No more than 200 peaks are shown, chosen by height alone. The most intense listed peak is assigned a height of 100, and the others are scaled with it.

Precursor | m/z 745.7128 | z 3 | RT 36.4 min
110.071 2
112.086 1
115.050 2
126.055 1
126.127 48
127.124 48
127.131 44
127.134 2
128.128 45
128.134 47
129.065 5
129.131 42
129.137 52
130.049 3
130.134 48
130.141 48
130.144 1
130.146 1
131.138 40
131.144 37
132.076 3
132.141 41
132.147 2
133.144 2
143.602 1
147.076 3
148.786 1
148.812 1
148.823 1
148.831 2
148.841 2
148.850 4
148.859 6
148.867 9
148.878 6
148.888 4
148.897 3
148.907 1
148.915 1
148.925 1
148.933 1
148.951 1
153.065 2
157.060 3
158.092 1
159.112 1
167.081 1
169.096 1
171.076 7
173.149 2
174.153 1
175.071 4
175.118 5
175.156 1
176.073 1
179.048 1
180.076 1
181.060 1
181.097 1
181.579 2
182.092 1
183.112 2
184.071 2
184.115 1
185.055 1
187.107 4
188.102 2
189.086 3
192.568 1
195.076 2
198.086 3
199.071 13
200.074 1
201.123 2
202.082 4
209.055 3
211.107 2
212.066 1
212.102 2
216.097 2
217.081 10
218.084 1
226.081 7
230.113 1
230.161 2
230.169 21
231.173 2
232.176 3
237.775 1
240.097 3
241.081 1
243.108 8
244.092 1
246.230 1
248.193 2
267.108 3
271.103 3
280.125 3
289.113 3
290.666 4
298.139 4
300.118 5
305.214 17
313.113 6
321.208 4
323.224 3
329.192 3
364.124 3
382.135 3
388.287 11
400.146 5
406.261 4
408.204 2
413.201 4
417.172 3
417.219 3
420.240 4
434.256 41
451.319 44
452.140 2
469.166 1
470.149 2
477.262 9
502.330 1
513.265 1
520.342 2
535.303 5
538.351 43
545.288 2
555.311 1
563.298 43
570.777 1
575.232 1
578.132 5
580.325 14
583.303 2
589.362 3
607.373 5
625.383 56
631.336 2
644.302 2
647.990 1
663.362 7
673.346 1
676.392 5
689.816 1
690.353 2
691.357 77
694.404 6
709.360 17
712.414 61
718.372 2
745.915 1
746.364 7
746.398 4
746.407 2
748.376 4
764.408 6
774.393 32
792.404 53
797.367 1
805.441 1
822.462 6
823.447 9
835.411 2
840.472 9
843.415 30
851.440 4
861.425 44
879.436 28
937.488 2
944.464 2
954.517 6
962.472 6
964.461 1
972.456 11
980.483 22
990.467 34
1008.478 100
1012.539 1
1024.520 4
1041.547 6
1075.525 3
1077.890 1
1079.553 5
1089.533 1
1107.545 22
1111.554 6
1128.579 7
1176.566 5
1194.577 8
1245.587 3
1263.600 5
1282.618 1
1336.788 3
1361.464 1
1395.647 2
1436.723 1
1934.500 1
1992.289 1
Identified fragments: 451.319 [y1], 538.351 [y2], 625.383 [y3], 712.414 [y4], 840.472 [y5], 954.517 [y6], 1041.547 [y7], 1128.579 [y8], 434.256 [b1], 563.298 [b2], 691.357 [b3], 792.404 [b4], 879.436 [b5], 1008.478 [b6], 1107.545 [b7], 1194.577 [b8], 1395.647 [b10], 520.342 [y2-H2O], 607.373 [y3-H2O], 694.404 [y4-H2O], 822.462 [y5-H2O], 823.447 [y5-NH3], 937.488 [y6-NH3], 1024.520 [y7-NH3], 1111.554 [y8-NH3], 545.288 [b2-H2O], 673.346 [b3-H2O], 774.393 [b4-H2O], 861.425 [b5-H2O], 990.467 [b6-H2O], 1089.533 [b7-H2O], 1176.566 [b8-H2O], 1263.600 [b9-H2O], 406.261 [a1], 535.303 [a2], 663.362 [a3], 764.408 [a4], 851.440 [a5], 980.483 [a6], 1079.553 [a7], 147.076 [int. SS-CO], 157.060 [int. SS-H2O], 159.112 [int. VS-CO], 169.096 [int. VS-H2O], 171.076 [int. TS-H2O], 175.071 [int. SS], 184.071 [int. SN-H2O], 187.107 [int. VS], 188.102 [int. QS-CO], 189.086 [int. TS], 198.086 [int. QS-H2O], 199.071 [int. SE-H2O], 202.082 [int. SN], 212.102 [int. QT-H2O], 216.097 [int. QS], 217.081 [int. SE], 230.113 [int. QT], 243.108 [int. NQ], 271.103 [int. SSN-H2O], 289.113 [int. SSN], 417.172 [int. SSNQ], 305.214 [whole tag], 126.127 [reporter], 127.124 [reporter], 127.131 [reporter], 127.134 [reporter], 128.128 [reporter], 128.134 [reporter], 129.131 [reporter], 129.137 [reporter], 130.134 [reporter], 130.141 [reporter], 130.144 [reporter], 130.146 [reporter], 131.138 [reporter], 131.144 [reporter], 132.141 [reporter], 132.147 [reporter], 133.144 [reporter], 176.073 [int. SS 13C], 200.074 [int. SE-H2O 13C], 218.084 [int. SE 13C]
Matches:
1. [TMTpro]-EEQTSEVSSNQSSSK[TMTpro], probability 0.99
Formula: C78[13C]14H153N21[15N]4O38
Precursor error: +0.3 ppm
Matched intensity: 80%
Bonds covered: 14 of 14
Organism: Mus musculus
Precursor neutral mass: 2234.117 Da
Order not shown by the fragments: none

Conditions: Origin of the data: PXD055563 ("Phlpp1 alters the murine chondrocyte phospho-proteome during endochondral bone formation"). In terms of species, the sample is from Mus musculus. Recorded for this sample: material: chondrocytes; extract: total protein (unenriched); fraction: 12. For digestion, trypsin was used. Note that the instrument was Orbitrap Fusion Lumos.